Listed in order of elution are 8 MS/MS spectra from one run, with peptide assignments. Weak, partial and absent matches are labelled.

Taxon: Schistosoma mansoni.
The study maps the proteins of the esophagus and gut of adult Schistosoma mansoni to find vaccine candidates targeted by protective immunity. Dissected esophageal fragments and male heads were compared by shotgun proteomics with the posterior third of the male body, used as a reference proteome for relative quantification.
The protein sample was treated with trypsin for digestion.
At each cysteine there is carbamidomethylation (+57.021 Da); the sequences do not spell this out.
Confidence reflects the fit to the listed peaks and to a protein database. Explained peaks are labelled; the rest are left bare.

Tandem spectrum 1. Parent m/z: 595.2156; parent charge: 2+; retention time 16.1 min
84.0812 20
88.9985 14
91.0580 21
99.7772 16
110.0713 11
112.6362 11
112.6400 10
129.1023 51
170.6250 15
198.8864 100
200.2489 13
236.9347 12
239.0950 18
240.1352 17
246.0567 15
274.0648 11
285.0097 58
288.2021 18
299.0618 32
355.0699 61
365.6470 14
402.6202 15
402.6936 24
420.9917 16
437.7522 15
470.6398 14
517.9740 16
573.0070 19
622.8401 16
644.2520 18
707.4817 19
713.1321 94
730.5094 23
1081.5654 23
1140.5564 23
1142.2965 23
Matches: none found

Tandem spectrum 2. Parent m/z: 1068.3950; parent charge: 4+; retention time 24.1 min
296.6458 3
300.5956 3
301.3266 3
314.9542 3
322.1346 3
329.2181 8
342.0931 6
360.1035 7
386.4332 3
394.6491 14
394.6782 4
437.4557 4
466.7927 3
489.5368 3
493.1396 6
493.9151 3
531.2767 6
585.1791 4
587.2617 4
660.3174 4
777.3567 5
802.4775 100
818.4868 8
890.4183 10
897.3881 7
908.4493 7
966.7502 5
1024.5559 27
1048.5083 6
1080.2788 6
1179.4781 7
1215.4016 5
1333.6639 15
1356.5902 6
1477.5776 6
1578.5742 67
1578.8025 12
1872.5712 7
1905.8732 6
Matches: none found

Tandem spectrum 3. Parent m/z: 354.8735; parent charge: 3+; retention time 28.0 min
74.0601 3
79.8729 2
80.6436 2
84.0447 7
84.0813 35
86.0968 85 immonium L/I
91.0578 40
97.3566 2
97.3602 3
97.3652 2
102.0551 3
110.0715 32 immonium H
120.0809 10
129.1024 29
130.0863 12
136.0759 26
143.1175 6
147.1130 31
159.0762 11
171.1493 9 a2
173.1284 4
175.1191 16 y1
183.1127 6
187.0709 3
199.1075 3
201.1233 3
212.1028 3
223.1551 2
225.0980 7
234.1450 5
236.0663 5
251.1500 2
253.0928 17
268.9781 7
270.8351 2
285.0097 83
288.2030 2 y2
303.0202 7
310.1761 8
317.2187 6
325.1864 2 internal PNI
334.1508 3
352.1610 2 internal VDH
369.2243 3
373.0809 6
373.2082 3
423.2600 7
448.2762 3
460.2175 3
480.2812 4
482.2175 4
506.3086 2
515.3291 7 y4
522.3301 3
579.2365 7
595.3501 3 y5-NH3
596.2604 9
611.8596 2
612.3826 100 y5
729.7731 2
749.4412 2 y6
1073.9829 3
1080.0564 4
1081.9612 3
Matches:
* VVDHPNIIR [0.80]

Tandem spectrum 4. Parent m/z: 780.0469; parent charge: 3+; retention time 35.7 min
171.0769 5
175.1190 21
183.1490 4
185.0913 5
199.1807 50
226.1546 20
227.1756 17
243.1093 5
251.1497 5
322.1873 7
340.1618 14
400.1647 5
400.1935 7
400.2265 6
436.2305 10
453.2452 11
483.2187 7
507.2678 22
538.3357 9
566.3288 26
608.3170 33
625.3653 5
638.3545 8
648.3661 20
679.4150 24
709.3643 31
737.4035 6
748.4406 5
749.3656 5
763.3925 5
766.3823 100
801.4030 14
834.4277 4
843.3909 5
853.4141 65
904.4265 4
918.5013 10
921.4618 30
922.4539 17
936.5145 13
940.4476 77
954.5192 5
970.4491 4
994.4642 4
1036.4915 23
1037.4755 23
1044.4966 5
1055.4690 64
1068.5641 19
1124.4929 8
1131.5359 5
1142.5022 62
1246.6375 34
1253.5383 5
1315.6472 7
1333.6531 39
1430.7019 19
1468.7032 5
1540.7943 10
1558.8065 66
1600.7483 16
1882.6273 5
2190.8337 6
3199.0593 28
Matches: no peptide assigned

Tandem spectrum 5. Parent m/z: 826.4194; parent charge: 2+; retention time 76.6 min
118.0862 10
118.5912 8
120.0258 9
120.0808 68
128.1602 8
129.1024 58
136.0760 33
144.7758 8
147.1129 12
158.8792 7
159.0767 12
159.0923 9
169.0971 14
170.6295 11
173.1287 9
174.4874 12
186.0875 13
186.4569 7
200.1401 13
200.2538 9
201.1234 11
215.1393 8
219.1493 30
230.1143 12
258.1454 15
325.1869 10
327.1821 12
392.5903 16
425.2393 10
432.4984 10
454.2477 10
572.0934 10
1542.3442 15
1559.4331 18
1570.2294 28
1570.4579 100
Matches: no peptide assigned

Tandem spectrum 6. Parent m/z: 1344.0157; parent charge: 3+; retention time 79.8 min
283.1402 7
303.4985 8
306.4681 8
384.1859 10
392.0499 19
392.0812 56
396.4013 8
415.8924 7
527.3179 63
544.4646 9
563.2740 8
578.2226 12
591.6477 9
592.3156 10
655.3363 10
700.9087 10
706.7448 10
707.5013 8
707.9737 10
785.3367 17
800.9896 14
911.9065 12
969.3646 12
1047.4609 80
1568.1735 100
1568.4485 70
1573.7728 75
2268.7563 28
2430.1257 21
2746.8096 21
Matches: none found

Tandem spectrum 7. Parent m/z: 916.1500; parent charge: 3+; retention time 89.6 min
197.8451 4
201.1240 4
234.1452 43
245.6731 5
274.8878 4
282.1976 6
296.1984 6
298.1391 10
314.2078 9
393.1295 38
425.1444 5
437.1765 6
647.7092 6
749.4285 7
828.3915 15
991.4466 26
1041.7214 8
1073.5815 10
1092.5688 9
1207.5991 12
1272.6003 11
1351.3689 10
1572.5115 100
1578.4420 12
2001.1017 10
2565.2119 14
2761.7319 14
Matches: no confident match

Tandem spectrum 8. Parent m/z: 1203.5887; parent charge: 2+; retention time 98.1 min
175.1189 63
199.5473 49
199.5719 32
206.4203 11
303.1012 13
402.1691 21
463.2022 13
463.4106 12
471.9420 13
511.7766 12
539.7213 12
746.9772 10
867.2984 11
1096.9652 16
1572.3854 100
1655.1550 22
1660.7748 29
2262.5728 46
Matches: not identified